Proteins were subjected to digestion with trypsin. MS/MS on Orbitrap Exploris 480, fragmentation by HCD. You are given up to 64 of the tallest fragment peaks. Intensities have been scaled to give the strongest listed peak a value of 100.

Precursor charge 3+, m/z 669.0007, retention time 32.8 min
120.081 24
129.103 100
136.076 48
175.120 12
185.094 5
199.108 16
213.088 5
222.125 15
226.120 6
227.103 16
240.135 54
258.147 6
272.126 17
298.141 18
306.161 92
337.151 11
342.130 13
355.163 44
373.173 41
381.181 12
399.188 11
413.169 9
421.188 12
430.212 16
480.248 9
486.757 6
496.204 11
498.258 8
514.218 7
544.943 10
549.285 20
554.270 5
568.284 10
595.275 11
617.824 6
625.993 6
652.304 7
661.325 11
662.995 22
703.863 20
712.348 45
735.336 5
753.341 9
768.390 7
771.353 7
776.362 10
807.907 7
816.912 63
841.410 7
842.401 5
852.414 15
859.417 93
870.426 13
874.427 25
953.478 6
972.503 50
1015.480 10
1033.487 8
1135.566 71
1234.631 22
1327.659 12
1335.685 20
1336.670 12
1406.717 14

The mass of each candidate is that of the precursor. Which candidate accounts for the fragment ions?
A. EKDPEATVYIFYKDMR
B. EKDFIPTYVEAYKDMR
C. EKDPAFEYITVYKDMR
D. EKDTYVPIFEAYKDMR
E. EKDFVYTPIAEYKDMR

Select A (EKDPEATVYIFYKDMR). Match counts for b and y ions: 24 for A, 9 for B, 10 for C, 9 for D and 9 for E.

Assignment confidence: 0.99
Identified fragments:
859.42 → y6
306.16 → y2
1135.57 → y8
816.91 → y13(2+)
240.14 → b2-18
972.50 → y7
136.08 → imm Y
712.35 → y5
355.16 → b3-18
373.17 → b3
874.43 → y14(2+)
120.08 → imm F
1234.63 → y9
663.00 → precursor-18(3+)
1335.69 → y10
703.86 → y11(2+)
549.29 → y4
298.14 → int PEA
430.21 → y6(2+)
227.10 → b4-17(2+)
852.41 → b8-18
1406.72 → y11
342.13 → int DPE
870.43 → b8
175.12 → y1
421.19 → y3
399.19 → int PEAT
661.33 → int PEATVY
568.28 → y8(2+)
544.94 → y13(3+)
1015.48 → b9-18
753.34 → b7-18
413.17 → int DPEA
498.26 → int PEATV
1033.49 → b9
807.91 → y13-18(2+)
768.39 → y12(2+)
771.35 → b7
841.41 → y6-18
652.30 → b6-18
617.82 → y9(2+)
258.15 → b2
486.76 → y7(2+)
213.09 → int DP
185.09 → int DP-28